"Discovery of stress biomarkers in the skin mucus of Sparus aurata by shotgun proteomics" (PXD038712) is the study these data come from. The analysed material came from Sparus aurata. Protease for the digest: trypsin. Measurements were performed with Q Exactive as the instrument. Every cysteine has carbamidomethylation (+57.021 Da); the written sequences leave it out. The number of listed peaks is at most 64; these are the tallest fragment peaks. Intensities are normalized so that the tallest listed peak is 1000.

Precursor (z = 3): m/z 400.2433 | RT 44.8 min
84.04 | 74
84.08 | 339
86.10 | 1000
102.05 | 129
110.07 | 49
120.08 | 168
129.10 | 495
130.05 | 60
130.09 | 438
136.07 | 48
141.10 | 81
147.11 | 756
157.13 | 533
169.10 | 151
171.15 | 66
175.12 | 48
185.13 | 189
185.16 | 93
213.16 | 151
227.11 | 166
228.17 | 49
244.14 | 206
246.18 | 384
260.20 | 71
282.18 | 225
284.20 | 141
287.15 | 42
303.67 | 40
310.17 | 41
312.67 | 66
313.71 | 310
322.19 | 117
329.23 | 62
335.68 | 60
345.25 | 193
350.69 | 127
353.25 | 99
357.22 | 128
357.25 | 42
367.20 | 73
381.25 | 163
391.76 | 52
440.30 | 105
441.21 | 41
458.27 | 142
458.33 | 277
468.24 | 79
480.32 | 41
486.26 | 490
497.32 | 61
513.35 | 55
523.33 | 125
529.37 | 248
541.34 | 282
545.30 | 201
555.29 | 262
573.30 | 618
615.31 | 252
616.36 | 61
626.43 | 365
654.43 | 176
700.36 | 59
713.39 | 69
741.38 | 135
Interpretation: SRLESPALVVK
Confidence: 99%
PTMs: none
Elemental formula: C53H95N15O16
Theoretical neutral mass: 1197.7081 Da
Mass error: -0.0 ppm
Share of listed intensity explained: 79%
Protein match: Periplakin (PPL, A0A671V0I1)
Annotated peaks: immonium E-H2O 84.04 | immonium K-NH3 84.08 | immonium L/I 86.10 | immonium E 102.05 | y1-H2O 129.10 | y1-NH3 130.09 | PA-CO internal 141.10 | y1 147.11 | AL-CO internal 157.13 | PA internal 169.10 | AL internal 185.13 | LV-CO internal 185.16 | LV internal 213.16 | b2-NH3 227.11 | y2-H2O 228.17 | b2 244.14 | y2 246.18 | PAL internal 282.18 | ALV internal 284.20 | b5^2+ 287.15 | y6^2+ 313.71 | a3 329.23 | b6^2+ 335.68 | y3 345.25 | b3 357.22 | PALV internal 381.25 | a4 458.27 | y4 458.33 | PALVV internal 480.32 | b4 486.26 | y5 529.37 | a5 545.30 | b5-H2O 555.29 | b5 573.30 | y6 626.43 | a7 713.39 | b7 741.38